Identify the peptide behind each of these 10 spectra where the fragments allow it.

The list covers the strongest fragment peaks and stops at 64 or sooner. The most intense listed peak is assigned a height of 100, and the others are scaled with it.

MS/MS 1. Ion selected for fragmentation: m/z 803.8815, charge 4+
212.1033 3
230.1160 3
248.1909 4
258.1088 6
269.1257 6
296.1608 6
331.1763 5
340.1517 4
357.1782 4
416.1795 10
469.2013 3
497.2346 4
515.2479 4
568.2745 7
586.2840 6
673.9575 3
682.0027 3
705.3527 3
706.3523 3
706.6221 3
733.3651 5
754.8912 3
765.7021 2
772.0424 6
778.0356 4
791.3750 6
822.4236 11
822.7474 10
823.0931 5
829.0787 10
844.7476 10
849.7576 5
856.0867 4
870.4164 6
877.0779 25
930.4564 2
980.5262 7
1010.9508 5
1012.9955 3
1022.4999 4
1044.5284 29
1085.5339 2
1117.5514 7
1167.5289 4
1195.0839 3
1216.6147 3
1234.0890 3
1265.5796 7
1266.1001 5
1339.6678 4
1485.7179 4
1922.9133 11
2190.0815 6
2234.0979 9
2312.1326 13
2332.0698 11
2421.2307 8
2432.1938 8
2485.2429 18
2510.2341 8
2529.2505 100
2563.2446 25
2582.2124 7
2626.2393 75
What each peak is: 791.3750 [y7] | 1044.5284 [y9] | 1010.9508 [y18²⁺] | 2332.0698 [y21] | 778.0356 [y21³⁺] | 416.1795 [b4] | 515.2479 [b5] | 586.2840 [b6] | 930.4564 [y8-NH3] | 980.5262 [y9-CH4SO] | 1922.9133 [y18-H3PO4] | 2234.0979 [y21-H3PO4] | 1117.5514 [y21-H3PO4²⁺] | 2432.1938 [y23-H3PO4] | 1216.6147 [y23-H3PO4²⁺] | 2529.2505 [y24-H3PO4] | 2563.2446 [y24-CH4SO] | 269.1257 [b3-H2O] | 497.2346 [b5-H2O] | 568.2745 [b6-H2O] | 2421.2307 [b24-H3PO4] | 212.1033 [internal TQ-H2O] | 230.1160 [internal TQ] | 258.1088 [internal QE] | 296.1608 [internal PPT] | 357.1782 [internal QEV]
Peptide candidates: {"GTQEVAPPTPLTPTSHTANTS(ph)PRPVSGM(ox)ER": "45%", "GTQEVAPPTPLTPTS(ph)HTANTSPRPVSGM(ox)ER": "15%", "GTQEVAPPTPLTPT(ph)SHTANTSPRPVSGM(ox)ER": "10%", "GTQEVAPPTPLTPTSHT(ph)ANTSPRPVSGM(ox)ER": "10%", "none of these": "20%"}

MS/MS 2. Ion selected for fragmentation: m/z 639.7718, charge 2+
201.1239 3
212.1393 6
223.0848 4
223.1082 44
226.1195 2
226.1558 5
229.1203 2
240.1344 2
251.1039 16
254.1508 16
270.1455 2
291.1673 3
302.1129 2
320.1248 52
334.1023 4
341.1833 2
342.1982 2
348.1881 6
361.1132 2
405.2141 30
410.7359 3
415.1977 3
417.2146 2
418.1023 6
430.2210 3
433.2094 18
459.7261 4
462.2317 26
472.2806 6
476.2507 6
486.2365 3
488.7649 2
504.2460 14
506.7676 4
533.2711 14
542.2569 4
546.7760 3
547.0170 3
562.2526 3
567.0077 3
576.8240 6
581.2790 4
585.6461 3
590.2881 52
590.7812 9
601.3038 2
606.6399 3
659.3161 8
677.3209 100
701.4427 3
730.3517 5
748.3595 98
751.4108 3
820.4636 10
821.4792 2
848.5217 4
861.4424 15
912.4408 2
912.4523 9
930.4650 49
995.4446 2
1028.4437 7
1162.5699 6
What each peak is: 291.1673 [y3] | 348.1881 [y4] | 405.2141 [y5] | 462.2317 [y6] | 533.2711 [y7] | 590.2881 [y8] | 677.3209 [y9] | 748.3595 [y10] | 861.4424 [y11] | 1028.4437 [y12] | 251.1039 [b2] | 418.1023 [b3] | 659.3161 [y9-H2O] | 730.3517 [y10-H2O] | 930.4650 [y12-H3PO4] | 320.1248 [b3-H3PO4] | 433.2094 [b4-H3PO4] | 504.2460 [b5-H3PO4] | 223.1082 [a2] | 590.7812 [precursor-H3PO4²⁺]
Peptide candidates: {"SYS(ph)LASGAGGGGSK": "99%"}

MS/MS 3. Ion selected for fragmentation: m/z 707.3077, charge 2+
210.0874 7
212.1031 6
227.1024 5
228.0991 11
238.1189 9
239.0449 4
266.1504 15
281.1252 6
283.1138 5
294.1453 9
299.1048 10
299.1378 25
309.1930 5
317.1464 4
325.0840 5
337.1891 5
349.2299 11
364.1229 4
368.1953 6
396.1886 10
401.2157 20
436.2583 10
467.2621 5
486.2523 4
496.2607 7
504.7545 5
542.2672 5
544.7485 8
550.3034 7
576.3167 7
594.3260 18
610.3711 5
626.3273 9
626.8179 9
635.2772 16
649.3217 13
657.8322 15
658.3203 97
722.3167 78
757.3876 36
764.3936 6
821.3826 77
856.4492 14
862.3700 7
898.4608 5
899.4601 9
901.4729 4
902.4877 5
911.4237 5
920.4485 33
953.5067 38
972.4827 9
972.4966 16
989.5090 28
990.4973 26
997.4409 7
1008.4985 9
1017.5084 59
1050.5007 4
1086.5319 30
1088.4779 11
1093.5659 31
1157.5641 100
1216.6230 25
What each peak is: 401.2157 [y3] | 635.2772 [y5] | 722.3167 [y6] | 821.3826 [y7] | 920.4485 [y8] | 1017.5084 [y9] | 757.3876 [y7-CH4SO] | 856.4492 [y8-CH4SO] | 953.5067 [y9-CH4SO] | 1086.5319 [y10-H3PO4] | 1157.5641 [y11-H3PO4] | 212.1031 [b3-H2O] | 299.1378 [b4-H3PO4] | 396.1886 [b5-H3PO4] | 594.3260 [b7-H3PO4] | 658.3203 [precursor-H3PO4²⁺] | 227.1024 [internal PE] | 239.0449 [internal AS(ph)]
Peptide candidates: {"SAAS(ph)PVVSSM(ox)PER": "95%", "S(ph)AASPVVSSM(ox)PER": "5%"}

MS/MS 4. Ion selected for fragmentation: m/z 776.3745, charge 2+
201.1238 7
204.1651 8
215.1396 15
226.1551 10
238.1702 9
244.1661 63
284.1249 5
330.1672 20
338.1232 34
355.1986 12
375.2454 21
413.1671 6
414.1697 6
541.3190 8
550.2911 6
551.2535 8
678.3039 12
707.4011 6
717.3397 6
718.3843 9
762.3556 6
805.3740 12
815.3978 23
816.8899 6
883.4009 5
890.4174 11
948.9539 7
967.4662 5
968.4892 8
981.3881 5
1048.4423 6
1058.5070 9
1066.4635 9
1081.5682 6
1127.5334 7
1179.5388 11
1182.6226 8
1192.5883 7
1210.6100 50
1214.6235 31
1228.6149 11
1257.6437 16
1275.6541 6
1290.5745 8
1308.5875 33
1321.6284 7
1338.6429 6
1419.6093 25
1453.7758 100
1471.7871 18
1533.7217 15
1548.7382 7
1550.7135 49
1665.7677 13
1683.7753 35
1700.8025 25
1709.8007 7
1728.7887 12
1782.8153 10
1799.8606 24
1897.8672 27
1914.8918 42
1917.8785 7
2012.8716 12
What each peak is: 244.1661 [y2] | 1214.6235 [y11] | 338.1232 [b2] | 1066.4635 [b9] | 1179.5388 [b10] | 1308.5875 [b11] | 226.1551 [y2-H2O] | 355.1986 [y3-H2O] | 550.2911 [y10-H2O²⁺] | 968.4892 [b9-H3PO4] | 1048.4423 [b9-H2O] | 1081.5682 [b10-H3PO4] | 1210.6100 [b11-H3PO4] | 1290.5745 [b11-H2O]
Peptide candidates: {"RT(ph)PNETTSVLEPK": "90%"}

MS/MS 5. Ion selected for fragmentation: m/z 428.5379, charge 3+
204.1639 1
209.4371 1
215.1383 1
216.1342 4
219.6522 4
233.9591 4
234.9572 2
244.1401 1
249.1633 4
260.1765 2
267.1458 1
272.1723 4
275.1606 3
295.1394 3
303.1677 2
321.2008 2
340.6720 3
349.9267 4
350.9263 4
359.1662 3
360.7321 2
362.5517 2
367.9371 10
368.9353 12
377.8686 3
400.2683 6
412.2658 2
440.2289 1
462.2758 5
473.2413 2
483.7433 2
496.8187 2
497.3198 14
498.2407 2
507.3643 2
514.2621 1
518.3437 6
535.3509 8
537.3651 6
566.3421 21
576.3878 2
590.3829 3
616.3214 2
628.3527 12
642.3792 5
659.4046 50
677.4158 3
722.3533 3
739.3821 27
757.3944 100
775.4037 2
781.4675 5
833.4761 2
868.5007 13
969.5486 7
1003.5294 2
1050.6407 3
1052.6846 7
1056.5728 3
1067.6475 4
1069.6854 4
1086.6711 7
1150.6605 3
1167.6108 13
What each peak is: 400.2683 [y3] | 497.3198 [y4] | 249.1633 [y4²⁺] | 440.2289 [y7²⁺] | 483.7433 [y8²⁺] | 566.3421 [y5-H3PO4] | 781.4675 [y7-H3PO4] | 868.5007 [y8-H3PO4] | 969.5486 [y9-H3PO4] | 1056.5728 [y10-H3PO4]
Peptide candidates: {"ESTSSKS(ph)PPRK": "90%", "ESTSS(ph)KSPPRK": "5%"}

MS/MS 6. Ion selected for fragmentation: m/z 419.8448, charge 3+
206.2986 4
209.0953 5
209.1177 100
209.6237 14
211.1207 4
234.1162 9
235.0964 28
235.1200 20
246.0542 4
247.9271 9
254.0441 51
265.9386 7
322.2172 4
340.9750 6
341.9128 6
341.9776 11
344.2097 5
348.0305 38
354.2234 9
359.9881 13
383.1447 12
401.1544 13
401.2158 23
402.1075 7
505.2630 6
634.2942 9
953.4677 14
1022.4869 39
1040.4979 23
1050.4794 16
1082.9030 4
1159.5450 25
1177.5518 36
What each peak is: 505.2630 [y4] | 634.2942 [y5] | 953.4677 [y7] | 1022.4869 [y8-H3PO4]
Peptide candidates: {"HS(ph)YREC(cam)LGR": "85%", "none of these": "15%"}

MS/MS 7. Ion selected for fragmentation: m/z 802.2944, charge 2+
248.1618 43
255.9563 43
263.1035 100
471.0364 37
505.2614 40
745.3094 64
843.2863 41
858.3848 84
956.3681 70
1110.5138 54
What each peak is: 248.1618 [y2] | 263.1035 [b2] | 843.2863 [y7-H3PO4] | 956.3681 [y8-H3PO4]
Peptide candidates: {"FDSSLLS(ph)S(ph)DDETK": "70%", "FDSSLLS(ph)SDDET(ph)K": "15%", "FDSSLLSS(ph)DDET(ph)K": "5%"}

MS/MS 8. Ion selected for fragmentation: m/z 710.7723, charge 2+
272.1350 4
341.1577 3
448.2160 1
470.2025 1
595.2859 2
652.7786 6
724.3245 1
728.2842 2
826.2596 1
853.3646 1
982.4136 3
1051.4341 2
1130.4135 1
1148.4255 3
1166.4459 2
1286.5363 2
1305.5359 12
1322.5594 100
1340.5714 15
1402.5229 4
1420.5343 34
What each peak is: 448.2160 [y4] | 595.2859 [y5] | 724.3245 [y6] | 853.3646 [y7] | 982.4136 [y8] | 272.1350 [b2] | 826.2596 [b6] | 1051.4341 [y9-H3PO4] | 1166.4459 [y10-H3PO4] | 341.1577 [b3-H3PO4] | 470.2025 [b4-H3PO4] | 728.2842 [b6-H3PO4] | 1420.5343 [precursor]
Peptide candidates: {"RDS(ph)EEEFGSER": "90%"}

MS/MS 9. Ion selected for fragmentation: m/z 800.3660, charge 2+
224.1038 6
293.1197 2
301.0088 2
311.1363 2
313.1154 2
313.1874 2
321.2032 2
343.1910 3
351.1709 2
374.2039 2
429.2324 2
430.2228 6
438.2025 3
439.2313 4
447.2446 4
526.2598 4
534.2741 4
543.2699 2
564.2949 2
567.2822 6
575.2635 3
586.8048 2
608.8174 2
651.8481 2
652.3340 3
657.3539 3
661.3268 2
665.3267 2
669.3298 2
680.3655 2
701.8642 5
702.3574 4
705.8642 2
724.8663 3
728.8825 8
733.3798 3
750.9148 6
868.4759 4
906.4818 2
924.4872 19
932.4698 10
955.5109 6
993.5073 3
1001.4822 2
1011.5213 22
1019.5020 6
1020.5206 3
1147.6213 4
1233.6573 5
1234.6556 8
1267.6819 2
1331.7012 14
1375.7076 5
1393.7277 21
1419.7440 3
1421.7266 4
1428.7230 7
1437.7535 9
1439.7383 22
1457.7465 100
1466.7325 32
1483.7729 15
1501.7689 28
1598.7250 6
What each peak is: 351.1709 [y3] | 438.2025 [y4] | 575.2635 [y5] | 932.4698 [y8] | 1019.5020 [y9] | 374.2039 [y4-CH4SO] | 868.4759 [y8-CH4SO] | 1001.4822 [y9-H2O] | 608.8174 [y11-H2O²⁺] | 1267.6819 [y12-CH4SO]
Peptide candidates: {"TS(ph)PSKSPFLHSGM(ox)K": "55%", "T(ph)SPSKSPFLHSGM(ox)K": "25%", "TSPS(ph)KSPFLHSGM(ox)K": "10%"}

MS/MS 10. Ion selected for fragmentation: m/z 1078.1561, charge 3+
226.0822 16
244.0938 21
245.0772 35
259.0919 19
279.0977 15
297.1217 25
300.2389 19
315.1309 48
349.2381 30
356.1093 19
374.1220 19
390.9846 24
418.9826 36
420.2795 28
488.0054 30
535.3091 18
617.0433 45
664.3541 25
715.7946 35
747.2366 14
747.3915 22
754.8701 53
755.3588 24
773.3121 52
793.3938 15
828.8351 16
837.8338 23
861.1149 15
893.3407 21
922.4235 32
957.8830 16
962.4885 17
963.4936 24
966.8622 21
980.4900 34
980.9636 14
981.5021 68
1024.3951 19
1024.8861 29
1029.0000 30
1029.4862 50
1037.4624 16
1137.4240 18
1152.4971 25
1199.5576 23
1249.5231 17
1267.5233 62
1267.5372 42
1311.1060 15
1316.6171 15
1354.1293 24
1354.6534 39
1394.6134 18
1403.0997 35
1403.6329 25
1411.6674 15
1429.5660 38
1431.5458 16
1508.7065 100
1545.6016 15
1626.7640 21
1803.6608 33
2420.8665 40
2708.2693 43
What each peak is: 1411.6674 [y12] | 1508.7065 [y13] | 754.8701 [y13²⁺] | 1403.0997 [y24²⁺] | 244.0938 [b2] | 315.1309 [b3] | 1199.5576 [y10-H2O] | 1394.6134 [y12-NH3] | 1311.1060 [y23-NH3²⁺] | 1354.1293 [y24-H3PO4²⁺] | 226.0822 [b2-H2O] | 297.1217 [b3-H2O] | 1626.7640 [b15-H3PO4]
Peptide candidates: {"ENALS(ph)SGTLQEEQRTPPPGQDTQQFHEK": "25%", "ENALSS(ph)GTLQEEQRTPPPGQDTQQFHEK": "15%", "ENALSSGTLQEEQRT(ph)PPPGQDTQQFHEK": "15%", "none of these": "45%"}

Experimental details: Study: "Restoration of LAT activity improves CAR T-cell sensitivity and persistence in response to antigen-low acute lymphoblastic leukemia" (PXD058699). The sample under study is from Homo sapiens. The protease here was trypsin. Acquired on Q Exactive HF-X. The software merged each recognised isotope cluster into one peak at charge 1.